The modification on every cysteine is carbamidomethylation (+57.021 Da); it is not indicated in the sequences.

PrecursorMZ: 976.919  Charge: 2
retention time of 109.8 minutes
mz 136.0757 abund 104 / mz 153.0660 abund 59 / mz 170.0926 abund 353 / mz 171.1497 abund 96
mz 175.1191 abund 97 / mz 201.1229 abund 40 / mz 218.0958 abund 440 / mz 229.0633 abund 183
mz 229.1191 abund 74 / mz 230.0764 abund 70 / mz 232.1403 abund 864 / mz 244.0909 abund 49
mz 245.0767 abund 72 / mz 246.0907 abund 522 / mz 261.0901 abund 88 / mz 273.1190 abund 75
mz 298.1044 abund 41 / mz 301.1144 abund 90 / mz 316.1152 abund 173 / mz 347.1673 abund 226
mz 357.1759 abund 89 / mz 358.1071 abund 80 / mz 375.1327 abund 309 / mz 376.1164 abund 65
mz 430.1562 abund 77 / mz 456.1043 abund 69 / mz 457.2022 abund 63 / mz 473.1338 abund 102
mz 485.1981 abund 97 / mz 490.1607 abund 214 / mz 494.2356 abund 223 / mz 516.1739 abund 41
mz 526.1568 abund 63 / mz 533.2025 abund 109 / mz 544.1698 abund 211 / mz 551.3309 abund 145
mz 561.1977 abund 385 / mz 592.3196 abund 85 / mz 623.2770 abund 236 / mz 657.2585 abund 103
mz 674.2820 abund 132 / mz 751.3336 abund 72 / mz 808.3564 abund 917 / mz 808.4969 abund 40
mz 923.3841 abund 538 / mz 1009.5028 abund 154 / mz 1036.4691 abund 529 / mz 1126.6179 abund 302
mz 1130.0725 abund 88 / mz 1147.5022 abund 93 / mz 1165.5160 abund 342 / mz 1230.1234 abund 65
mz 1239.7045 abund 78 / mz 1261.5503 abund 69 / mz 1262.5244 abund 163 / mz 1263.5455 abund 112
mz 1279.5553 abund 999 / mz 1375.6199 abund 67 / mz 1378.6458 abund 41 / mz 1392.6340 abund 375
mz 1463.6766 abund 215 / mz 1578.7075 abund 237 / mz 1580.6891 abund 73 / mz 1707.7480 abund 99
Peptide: NMEDAINELDGQEFDGR
ID confidence: firm, 99%
Next best: none
Elemental formula: C79H121N23O33S | Theoretical neutral mass: 1951.8218 Da | Explained intensity: 81% | Backbone bonds with an ion: 15 of 16 | Protein: Serine/arginine-rich splicing factor 2 (NEMVEDRAFT_v1g172093, A7SMB0) | Location: 57-73
Matched peaks: 1279.5553 is y11; 808.3564 is y7; 232.1403 is y2; 923.3841 is y8; 1036.4691 is y9; 246.0907 is b2; 218.0958 is a2; 561.1977 is b5; 1392.6340 is y12; 1165.5160 is y10; 375.1327 is b3; 1578.7075 is y14; 623.2770 is y5; 347.1673 is y3; 494.2356 is y4; 1463.6766 is y13; 490.1607 is b4; 544.1698 is b5-NH3; 229.0633 is b2-NH3; 316.1152 is internal EDA; 1262.5244 is y11-NH3; 674.2820 is b6; 533.2025 is a5; 657.2585 is b6-NH3; 473.1338 is b4-NH3; 1707.7480 is y15; 175.1191 is y1; 1147.5022 is y10-H2O; 301.1144 is internal DGQ; 357.1759 is internal INE; 261.0901 is internal ME; 358.1071 is b3-NH3; 430.1562 is internal DGQE; 229.1191 is internal LD; 751.3336 is y6; 245.0767 is internal ED; 1261.5503 is y11-H2O; 1375.6199 is y12-NH3; 376.1164 is internal MED; 244.0909 is internal NE; 298.1044 is internal EDA-H2O; 201.1229 is internal LD-CO

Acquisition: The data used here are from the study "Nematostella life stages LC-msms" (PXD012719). The biological material was derived from Nematostella vectensis. Enzyme used for proteolysis: trypsin. Measured on Q Exactive (HCD).